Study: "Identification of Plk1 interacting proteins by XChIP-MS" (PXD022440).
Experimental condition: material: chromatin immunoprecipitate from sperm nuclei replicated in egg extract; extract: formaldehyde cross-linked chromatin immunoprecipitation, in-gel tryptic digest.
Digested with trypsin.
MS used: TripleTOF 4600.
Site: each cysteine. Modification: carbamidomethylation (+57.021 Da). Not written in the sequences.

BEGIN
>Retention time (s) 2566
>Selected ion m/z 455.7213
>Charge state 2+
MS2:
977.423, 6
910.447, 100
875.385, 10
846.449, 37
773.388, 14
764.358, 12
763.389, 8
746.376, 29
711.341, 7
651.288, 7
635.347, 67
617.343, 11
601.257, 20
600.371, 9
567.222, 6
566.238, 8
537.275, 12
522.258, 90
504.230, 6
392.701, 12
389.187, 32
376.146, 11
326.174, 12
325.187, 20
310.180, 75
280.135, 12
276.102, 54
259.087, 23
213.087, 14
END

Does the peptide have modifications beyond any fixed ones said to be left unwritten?
Yes, the peptide is modified: oxidation on M1.

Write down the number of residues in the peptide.
Length: 7 residues.

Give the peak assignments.
y2 +YK 310.18
y4 +PD 522.26
y5 +L 635.35
y6 +Q 763.39
b2 +M(+15.99)Q 276.10
b3 +L 389.19
b5 +PD 601.26
y5-18 617.34
y6-17 746.38
b3-64 325.19
internal PD 213.09
internal LPD 326.17

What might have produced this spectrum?
1. M(+15.99)QLPDYK - 99%

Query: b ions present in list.
b2, b3 and b5.

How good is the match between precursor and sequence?
theoretical_mz=455.7206; error=+1.6 ppm.